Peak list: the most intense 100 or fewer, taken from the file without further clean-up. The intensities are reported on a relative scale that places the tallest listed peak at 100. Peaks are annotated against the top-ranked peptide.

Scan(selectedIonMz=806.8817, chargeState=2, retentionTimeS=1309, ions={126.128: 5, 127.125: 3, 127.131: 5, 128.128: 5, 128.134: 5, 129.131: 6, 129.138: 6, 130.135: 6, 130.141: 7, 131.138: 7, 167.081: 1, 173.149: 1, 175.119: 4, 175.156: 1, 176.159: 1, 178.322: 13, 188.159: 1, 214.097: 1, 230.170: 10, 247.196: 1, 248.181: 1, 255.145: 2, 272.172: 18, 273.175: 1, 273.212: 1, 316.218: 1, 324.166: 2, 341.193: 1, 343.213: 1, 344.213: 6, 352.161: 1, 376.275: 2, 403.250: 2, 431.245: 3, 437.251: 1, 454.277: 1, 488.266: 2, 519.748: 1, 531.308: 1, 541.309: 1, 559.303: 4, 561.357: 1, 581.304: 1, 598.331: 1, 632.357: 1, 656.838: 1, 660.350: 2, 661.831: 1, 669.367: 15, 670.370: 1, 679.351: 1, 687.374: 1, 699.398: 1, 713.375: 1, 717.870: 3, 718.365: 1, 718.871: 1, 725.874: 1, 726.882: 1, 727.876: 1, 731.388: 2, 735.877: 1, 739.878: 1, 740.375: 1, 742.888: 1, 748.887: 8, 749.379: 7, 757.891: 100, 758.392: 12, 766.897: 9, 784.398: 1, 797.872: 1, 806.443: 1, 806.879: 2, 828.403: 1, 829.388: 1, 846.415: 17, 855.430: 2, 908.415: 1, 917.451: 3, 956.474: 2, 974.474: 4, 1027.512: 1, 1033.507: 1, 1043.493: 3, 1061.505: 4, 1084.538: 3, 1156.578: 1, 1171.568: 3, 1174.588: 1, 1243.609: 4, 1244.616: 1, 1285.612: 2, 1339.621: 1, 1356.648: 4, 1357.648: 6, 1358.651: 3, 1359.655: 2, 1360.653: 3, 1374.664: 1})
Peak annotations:
m/z 757.891: p-H3PO4++
m/z 272.172: y2
m/z 846.415: b7
m/z 669.367: y7-H3PO4
m/z 758.392: p-H3PO4++ isotope
m/z 230.170: tag ion
m/z 130.141: reporter ion
m/z 131.138: reporter ion
m/z 344.213: b1
m/z 130.135: reporter ion
m/z 129.138: reporter ion
m/z 129.131: reporter ion
m/z 127.131: reporter ion
m/z 128.128: reporter ion
m/z 126.128: reporter ion
m/z 128.134: reporter ion
m/z 974.474: b9
m/z 175.119: y1
m/z 1243.609: b12-H3PO4
m/z 559.303: b4
m/z 1061.505: b10
m/z 1084.538: y12-H3PO4
m/z 127.125: reporter ion
m/z 1171.568: y13-H3PO4
m/z 431.245: b2
m/z 917.451: b8
m/z 1043.493: b10-H2O
m/z 660.350: b5
m/z 731.388: b6
m/z 488.266: b3
m/z 806.879: p++
m/z 255.145: y2-NH3
m/z 403.250: a2
m/z 855.430: y9-H3PO4
m/z 531.308: a4
m/z 670.370: y7-H3PO4 isotope
m/z 341.193: y3-H3PO4
m/z 454.277: y4-H3PO4
m/z 1156.578: b11-H2O
m/z 316.218: a1
m/z 1033.507: a10
m/z 829.388: b7-NH3
m/z 598.331: y6-H3PO4
m/z 632.357: a5
m/z 1174.588: b11
m/z 828.403: b7-H2O
m/z 1027.512: y11-H3PO4
m/z 713.375: b6-H2O
m/z 784.398: y8-H3PO4
m/z 541.309: y5-H3PO4
m/z 797.872: p-H2O++
m/z 1244.616: b12-H3PO4 isotope
m/z 273.175: y2 isotope
Call: [+229.1629]-NSGATADAGSIS[+79.9663]PR
ID confidence: 99%
Modified residues: a TMT 6/10/11-plex tag on the N-terminus and phosphorylation on S12 | Matched intensity: 76% | Bond coverage: 13 of 13 | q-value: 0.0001

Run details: Organism(s): Mus musculus. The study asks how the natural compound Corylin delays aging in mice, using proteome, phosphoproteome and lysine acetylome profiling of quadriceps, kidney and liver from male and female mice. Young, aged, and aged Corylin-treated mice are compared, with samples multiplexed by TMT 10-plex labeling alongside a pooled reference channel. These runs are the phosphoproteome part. Sample conditions: strain: C57BL/6J; material: quadriceps muscle; extract: TiO2 phosphopeptide enrichment (acetyl-lysine flow-through); sex: male; mixed groups: young, aged, aged + Corylin, pooled reference. Proteolytic enzyme: trypsin. The peptides were measured on Orbitrap Fusion Lumos.